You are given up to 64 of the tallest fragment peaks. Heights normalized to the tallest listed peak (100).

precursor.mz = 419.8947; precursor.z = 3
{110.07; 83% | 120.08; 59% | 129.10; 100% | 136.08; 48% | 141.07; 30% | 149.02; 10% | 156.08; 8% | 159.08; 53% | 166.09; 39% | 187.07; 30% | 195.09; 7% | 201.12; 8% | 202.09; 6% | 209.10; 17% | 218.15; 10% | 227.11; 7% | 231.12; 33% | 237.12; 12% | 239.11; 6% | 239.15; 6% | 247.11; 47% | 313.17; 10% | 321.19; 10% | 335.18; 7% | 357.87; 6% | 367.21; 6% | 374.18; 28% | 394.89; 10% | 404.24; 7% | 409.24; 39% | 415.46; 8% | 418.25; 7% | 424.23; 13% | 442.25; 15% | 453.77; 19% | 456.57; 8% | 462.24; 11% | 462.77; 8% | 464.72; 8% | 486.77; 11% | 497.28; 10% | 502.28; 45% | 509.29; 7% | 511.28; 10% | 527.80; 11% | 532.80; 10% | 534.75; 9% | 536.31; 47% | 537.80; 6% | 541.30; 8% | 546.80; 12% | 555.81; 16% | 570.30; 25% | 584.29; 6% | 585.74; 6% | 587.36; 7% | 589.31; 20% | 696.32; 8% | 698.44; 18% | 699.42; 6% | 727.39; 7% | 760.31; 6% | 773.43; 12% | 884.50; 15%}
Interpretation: GEVRQVSKHAF - 0.99
Modified residues: none
Calculated monoisotopic mass: 1256.6626 Da
Explained intensity: 46%
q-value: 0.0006
Protein: Ubiquitin carboxyl-terminal hydrolase 5 (USP5, P45974)
Residues: 171-181
Protein's organism: Homo sapiens
Precursor neutral mass: 1256.662 Da
Residues the ladder does not order: G1-E2, R4-Q5
Fragment matches:
* 110.07 = immonium H
* 120.08 = immonium F
* 159.08 = a2
* 536.31 = y9^2
* 502.28 = y4
* 166.09 = y1
* 187.07 = b2
* 374.18 = y3
* 570.30 = b5
* 589.31 = y5
* 209.10 = HA internal
* 884.50 = b8
* 424.23 = b4-H2O
* 546.80 = b10^2
* 237.12 = y2
* 527.80 = y9-NH3^2
* 486.77 = y8^2
* 511.28 = b9^2
* 335.18 = b6^2
* 357.87 = y9^3

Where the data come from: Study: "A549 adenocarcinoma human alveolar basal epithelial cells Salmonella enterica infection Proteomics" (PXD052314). The study covers Escherichia coli and Homo sapiens. The sample: strain: A549; material: cells. Protease digestion: not performed. MS/MS on Orbitrap Exploris 480, fragmentation by HCD.